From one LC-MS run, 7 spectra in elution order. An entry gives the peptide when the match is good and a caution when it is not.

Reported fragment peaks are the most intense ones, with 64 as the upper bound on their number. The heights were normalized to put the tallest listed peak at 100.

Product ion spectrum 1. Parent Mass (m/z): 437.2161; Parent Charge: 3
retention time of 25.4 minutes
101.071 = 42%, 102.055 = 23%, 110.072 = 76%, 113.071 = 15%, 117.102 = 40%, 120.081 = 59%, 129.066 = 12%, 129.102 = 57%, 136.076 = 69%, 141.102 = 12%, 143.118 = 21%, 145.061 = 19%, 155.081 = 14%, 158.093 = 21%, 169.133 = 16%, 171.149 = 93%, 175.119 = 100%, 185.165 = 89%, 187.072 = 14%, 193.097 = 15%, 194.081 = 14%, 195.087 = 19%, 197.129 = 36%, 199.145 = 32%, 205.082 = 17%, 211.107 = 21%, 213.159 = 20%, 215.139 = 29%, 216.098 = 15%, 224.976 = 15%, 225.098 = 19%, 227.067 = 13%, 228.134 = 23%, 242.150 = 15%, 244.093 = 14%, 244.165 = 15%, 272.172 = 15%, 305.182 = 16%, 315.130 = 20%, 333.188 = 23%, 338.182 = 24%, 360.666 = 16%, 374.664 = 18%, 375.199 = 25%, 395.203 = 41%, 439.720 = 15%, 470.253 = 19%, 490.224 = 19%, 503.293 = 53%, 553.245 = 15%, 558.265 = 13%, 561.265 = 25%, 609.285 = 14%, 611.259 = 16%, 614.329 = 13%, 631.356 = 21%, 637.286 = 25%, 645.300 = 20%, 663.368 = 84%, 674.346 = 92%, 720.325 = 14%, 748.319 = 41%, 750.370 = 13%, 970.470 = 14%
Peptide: LSHPVESYGYR as its M+2 isotope - 90%
Explained intensity: 22%; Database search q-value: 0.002; Protein match: Ribonuclease Z (rnz, A0ABY6I506); Species: Streptomyces peucetius; Measured neutral mass: 1308.626 Da (M+2 peak)
Interpreted peaks: 175.119 y1 | 110.072 H immonium | 136.076 Y immonium | 395.203 y3 | 338.182 b3 | 102.055 E immonium | 158.093 y1-NH3 | 645.300 y5 | 970.470 b9 | 750.370 b7 | 558.265 y4

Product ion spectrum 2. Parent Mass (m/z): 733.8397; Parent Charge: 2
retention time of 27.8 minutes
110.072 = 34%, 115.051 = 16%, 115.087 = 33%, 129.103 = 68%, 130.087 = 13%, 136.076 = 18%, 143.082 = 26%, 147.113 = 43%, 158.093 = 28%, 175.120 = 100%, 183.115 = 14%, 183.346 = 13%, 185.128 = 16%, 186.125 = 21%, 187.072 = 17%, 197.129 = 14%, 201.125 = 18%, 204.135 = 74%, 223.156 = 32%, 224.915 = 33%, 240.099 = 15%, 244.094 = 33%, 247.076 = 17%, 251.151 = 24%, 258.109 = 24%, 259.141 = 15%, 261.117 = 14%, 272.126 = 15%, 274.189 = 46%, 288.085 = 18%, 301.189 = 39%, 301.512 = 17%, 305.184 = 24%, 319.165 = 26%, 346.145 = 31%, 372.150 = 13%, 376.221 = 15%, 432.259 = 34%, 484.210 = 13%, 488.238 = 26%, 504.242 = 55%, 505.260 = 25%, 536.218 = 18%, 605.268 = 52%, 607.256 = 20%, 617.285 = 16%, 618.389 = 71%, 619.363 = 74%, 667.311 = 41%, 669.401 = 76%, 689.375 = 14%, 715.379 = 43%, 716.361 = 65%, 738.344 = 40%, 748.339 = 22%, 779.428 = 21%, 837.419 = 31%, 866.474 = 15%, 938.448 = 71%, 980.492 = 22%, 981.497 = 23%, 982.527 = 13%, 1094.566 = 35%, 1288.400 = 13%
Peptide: AADDGVTVAYGQN[Deamidated]GK - 99%
Explained intensity: 30%; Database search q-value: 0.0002; Measured neutral mass: 1465.665 Da
Interpreted peaks: 204.135 y2 | 129.103 y1-H2O | 504.242 y5 | 147.113 y1 | 667.311 y6 | 738.344 y7 | 1094.566 y11 | 115.087 a2 | 837.419 y8 | 319.165 y3 | 143.082 b2 | 258.109 b3 | 186.125 y2-H2O | 288.085 internal DDG | 136.076 Y immonium | 272.126 internal DGV | 240.099 b3-H2O | 130.087 y1-NH3

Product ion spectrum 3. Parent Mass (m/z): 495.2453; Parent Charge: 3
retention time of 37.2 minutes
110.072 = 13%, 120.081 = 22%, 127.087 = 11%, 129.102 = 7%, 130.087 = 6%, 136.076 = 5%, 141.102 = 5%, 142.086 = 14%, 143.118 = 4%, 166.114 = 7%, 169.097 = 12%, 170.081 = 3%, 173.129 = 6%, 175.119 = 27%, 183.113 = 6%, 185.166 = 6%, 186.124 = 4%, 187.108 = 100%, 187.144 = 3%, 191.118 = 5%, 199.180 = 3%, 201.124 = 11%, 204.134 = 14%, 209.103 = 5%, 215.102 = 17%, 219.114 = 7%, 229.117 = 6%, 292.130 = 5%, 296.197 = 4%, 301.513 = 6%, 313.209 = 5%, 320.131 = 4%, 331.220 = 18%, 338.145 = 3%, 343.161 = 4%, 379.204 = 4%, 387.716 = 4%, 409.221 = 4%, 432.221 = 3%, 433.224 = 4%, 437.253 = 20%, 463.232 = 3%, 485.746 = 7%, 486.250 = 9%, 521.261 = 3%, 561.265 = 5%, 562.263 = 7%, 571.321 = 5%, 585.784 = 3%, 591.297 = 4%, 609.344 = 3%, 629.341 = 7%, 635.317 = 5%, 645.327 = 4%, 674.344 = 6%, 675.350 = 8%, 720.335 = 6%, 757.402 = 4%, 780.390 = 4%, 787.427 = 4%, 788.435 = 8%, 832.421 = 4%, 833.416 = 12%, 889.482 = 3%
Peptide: no reliable match
Measured neutral mass: 1482.714 Da

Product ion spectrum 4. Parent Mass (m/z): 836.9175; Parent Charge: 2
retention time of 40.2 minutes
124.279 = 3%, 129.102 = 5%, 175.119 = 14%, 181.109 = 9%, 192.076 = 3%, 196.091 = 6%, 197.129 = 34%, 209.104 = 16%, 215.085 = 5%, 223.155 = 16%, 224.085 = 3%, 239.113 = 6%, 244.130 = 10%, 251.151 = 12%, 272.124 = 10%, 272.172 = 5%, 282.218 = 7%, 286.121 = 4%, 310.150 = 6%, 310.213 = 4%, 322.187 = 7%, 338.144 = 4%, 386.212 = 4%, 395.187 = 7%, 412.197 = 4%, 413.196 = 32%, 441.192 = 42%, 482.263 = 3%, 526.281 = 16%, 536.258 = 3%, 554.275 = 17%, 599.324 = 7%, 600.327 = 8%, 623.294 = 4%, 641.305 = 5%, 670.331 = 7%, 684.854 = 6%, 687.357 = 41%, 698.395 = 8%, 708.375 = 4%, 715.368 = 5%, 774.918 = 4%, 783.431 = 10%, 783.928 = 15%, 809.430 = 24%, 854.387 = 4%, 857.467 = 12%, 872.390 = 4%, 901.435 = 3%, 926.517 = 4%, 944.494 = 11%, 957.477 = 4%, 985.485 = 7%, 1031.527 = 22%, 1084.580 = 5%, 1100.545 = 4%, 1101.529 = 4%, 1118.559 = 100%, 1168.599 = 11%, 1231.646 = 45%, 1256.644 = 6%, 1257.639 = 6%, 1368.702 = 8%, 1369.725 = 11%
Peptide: MTAHISSSGIPWQTR as its M+1 isotope - 99%
Explained intensity: 67%; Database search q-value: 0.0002; Measured neutral mass: 1671.820 Da (M+1 peak)
Interpreted peaks: 1118.559 y10 | 1231.646 y11 | 441.192 b4 | 687.357 y5 | 413.196 a4 | 1031.527 y9 | 554.275 b5 | 209.104 internal AH | 526.281 a5 | 223.155 internal HI-CO | 175.119 y1 | 251.151 internal HI | 857.467 y7 | 944.494 y8 | 181.109 internal AH-CO | 1368.702 y12 | 670.331 y5-NH3 | 985.485 b10 | 322.187 internal AHI | 310.150 internal TAH | 684.854 y12 2+ | 215.085 b2-H2O | 641.305 b6 | 412.197 internal PWQ | 872.390 b9 | 854.387 b9-H2O | 286.121 b3-H2O | 957.477 a10 | 1100.545 y10-H2O | 386.212 y3-H2O | 1101.529 y10-NH3 | 623.294 b6-H2O

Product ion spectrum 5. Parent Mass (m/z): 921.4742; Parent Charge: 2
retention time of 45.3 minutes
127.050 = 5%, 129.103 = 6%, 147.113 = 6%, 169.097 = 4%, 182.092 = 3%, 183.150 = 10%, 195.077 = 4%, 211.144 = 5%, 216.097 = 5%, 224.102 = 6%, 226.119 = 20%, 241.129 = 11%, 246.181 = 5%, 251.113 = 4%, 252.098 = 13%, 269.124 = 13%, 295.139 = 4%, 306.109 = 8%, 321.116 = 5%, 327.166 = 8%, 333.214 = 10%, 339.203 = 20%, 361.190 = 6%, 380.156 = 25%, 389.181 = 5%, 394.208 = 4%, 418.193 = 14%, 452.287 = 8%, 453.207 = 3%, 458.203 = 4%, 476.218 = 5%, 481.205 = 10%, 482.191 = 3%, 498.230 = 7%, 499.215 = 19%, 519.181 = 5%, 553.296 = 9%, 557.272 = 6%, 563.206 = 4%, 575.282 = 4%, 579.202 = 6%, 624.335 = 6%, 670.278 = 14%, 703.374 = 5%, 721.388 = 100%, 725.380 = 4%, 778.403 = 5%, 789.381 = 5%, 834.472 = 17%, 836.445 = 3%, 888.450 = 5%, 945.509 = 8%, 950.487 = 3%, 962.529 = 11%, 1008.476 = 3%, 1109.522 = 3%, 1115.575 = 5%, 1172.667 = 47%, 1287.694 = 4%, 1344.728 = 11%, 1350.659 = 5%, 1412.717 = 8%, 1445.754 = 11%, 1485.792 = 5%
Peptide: [Carbamidomethyl]-NPQTGDPIQIPAGYSVK - 55%; or other - 45%
Measured neutral mass: 1840.934 Da
Interpreted peaks: 721.388 y7 | 1172.667 y11 | 380.156 b3-NH3 | 226.119 internal PQ | 339.203 internal PIQ | 499.215 internal PQTGD | 834.472 y8 | 670.278 b6 | 269.124 b2 | 252.098 b2-NH3 | 962.529 y9 | 241.129 a2 | 1445.754 y14 | 183.150 internal PI-CO | 481.205 b4-NH3 | 333.214 y3 | 553.296 y5 | 327.166 internal PQT | 945.509 y9-NH3 | 452.287 internal PIQI | 498.230 b4 | 147.113 y1 | 624.335 y6 | 129.103 y1-H2O | 476.218 internal PAGYS | 389.181 internal PAGY | 211.144 internal PI | 703.374 y7-H2O | 778.403 y15-H2O 2+ | 246.181 y2 | 1287.694 y12 | 251.113 b2-H2O | 169.097 internal PA | 575.282 internal PAGYSV | 1008.476 b9

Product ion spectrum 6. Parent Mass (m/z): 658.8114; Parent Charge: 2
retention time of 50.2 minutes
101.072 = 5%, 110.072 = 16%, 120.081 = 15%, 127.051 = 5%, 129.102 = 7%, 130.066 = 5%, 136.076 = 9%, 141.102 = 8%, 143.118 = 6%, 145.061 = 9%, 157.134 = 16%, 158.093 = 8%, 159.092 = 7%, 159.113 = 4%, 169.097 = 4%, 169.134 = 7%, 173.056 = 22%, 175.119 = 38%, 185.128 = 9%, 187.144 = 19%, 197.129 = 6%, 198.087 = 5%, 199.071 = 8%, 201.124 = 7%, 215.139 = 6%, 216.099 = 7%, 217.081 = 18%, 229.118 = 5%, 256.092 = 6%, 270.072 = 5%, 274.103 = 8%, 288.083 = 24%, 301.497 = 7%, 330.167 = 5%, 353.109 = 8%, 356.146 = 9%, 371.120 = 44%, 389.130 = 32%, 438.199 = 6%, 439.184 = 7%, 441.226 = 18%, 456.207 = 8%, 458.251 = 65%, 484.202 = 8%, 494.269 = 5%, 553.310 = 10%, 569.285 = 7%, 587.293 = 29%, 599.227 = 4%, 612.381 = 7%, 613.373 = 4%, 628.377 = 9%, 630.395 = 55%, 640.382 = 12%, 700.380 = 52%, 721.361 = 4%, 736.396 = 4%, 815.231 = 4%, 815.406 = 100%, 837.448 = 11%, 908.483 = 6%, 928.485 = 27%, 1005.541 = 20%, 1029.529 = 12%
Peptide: DGDTID[Methyl]VEPWR - 25%; or DGDTIDVE[Methyl]PWR - 5%; or other - 70%
These differ only in where the modification sits.
Measured neutral mass: 1315.608 Da
Interpreted peaks for the first candidate: 815.406 y6 | 458.251 y3 | 371.120 b4-H2O | 175.119 y1 | 389.130 b4 | 587.293 y4 | 928.485 y7 | 288.083 b3 | 173.056 b2 | 187.144 internal TI-CO | 217.081 internal DT | 441.226 y3-NH3 | 1029.529 y8 | 145.061 a2 | 484.202 b5-H2O | 158.093 y1-NH3 | 274.103 internal GDT | 199.071 internal DT-H2O | 201.124 internal D[Methyl]V-CO | 159.092 W immonium | 569.285 y4-H2O | 215.139 internal TI | 197.129 internal TI-H2O | 256.092 internal GDT-H2O | 270.072 b3-H2O | 330.167 internal DTI | 229.118 internal D[Methyl]V

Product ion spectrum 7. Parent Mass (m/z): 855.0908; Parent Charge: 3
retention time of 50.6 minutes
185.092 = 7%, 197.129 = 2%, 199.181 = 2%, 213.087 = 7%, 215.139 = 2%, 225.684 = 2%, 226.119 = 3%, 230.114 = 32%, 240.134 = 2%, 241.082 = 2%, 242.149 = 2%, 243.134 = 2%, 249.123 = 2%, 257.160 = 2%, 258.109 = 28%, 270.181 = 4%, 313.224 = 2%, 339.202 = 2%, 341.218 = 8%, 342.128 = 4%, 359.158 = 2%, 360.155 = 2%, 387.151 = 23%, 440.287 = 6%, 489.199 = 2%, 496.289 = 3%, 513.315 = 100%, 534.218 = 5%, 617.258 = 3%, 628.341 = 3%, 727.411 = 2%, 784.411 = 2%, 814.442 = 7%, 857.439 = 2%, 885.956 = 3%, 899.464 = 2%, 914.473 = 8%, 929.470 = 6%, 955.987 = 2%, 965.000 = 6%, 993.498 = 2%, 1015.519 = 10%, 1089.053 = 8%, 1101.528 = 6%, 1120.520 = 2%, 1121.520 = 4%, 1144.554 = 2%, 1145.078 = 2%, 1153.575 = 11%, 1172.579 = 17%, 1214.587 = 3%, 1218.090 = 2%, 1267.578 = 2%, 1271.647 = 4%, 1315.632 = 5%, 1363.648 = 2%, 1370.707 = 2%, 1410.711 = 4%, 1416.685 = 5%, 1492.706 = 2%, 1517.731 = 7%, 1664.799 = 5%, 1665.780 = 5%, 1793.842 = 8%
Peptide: [Carbamidomethyl]-AEEFTTGGFRPVIGDDSVDPAAVR - 85%; or other - 15%
Explained intensity: 71%; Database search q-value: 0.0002; Measured neutral mass: 2562.251 Da
Interpreted peaks: 513.315 y5 | 230.114 a2 | 258.109 b2 | 387.151 b3 | 1153.575 y22 2+ | 1015.519 y20 2+ | 914.473 y18 2+ | 1089.053 y21 2+ | 213.087 internal DP | 185.092 internal DP-CO | 814.442 y8 | 965.000 y19 2+ | 929.470 y9 | 1101.528 y11 | 534.218 b4 | 1410.711 y14 | 270.181 internal VIG | 628.341 y6 | 885.956 y17 2+ | 496.289 y5-NH3 | 617.258 b5-H2O | 249.123 internal FT | 339.202 internal PAAV | 197.129 internal PV | 1218.090 y23 2+ | 242.149 internal AAV | 240.134 internal PAA | 727.411 y7 | 359.158 a3 | 257.160 y5 2+ | 955.987 y19-H2O 2+

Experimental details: Organism(s): Streptomyces peucetius subsp. caesius. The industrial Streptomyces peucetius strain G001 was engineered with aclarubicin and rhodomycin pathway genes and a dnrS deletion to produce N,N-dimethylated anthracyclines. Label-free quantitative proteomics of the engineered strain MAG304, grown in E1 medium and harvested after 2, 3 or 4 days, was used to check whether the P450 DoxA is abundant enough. The sample was digested using trypsin. Fragmentation by HCD; spectra measured on Q Exactive HF.